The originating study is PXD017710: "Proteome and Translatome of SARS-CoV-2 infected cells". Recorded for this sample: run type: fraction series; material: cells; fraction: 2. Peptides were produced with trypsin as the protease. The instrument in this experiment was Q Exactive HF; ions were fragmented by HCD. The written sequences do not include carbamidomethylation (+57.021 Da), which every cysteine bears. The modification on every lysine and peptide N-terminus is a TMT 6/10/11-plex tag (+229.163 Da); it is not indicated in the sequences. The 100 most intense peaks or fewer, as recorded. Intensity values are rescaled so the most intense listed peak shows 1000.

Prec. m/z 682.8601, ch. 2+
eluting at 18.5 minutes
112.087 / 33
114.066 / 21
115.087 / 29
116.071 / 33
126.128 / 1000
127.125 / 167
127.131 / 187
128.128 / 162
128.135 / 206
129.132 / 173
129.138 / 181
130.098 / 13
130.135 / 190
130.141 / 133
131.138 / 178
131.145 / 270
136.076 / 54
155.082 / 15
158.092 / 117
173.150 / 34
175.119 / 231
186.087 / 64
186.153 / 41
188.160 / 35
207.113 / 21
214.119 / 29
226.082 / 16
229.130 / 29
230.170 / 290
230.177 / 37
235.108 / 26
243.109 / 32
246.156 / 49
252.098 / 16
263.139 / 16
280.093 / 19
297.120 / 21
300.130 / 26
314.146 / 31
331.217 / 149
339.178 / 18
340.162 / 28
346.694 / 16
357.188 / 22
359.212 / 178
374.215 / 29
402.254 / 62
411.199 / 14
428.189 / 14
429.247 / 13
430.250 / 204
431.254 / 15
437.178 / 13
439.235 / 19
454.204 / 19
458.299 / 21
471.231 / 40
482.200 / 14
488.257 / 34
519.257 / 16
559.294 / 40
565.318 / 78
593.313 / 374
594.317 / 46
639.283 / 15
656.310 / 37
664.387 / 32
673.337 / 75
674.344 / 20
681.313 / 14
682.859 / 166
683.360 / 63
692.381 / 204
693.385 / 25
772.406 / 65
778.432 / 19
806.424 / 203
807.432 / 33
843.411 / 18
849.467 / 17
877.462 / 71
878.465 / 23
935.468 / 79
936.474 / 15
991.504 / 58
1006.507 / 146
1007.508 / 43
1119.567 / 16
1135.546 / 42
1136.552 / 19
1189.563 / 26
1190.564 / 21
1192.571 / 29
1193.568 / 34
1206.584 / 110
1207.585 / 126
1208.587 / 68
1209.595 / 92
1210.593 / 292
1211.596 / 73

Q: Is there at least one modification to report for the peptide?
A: Negative.

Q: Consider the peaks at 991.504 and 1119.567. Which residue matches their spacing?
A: The peaks are 128.063 apart, matching glutamine (Q) with residue mass 128.059.

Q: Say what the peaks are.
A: 112.087 [imm R-NH3], 126.128 [tag reporter], 127.125 [tag reporter], 127.131 [tag reporter], 128.128 [tag reporter], 128.135 [tag reporter], 129.132 [tag reporter], 129.138 [tag reporter], 130.135 [tag reporter], 130.141 [tag reporter], 131.138 [tag reporter], 131.145 [tag reporter], 136.076 [imm Y], 158.092 [y1-NH3], 175.119 [y1], 186.087 [NA internal], 207.113 [AY-CO internal], 214.119 [VN internal], 229.130 [y2-NH3], 230.170 [cleaved tag], 235.108 [AY internal], 243.109 [NQ internal], 246.156 [y2], 263.139 [YV internal], 300.130 [NAN internal], 314.146 [ANQ internal], 331.217 [a1], 357.188 [y3-NH3], 359.212 [b1], 374.215 [y3], 402.254 [a2], 428.189 [NANQ internal], 430.250 [b2], 431.254 [b2 iso1], 471.231 [y4-NH3], 488.257 [y4], 559.294 [y5], 565.318 [a3], 593.313 [b3], 594.317 [b3 iso1], 656.310 [y6-NH3], 664.387 [a4], 673.337 [y6], 674.344 [y6 iso1], 682.859 [prec 2+], 683.360 [prec 2+ iso1], 692.381 [b4], 693.385 [b4 iso1], 772.406 [y7], 778.432 [a5], 806.424 [b5], 807.432 [b5 iso1], 849.467 [a6], 877.462 [b6], 878.465 [b6 iso1], 935.468 [y8], 936.474 [y8 iso1], 991.504 [b7], 1006.507 [y9], 1007.508 [y9 iso1], 1119.567 [b8]

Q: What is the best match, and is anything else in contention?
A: {"EAYVNANQAR": "confident"}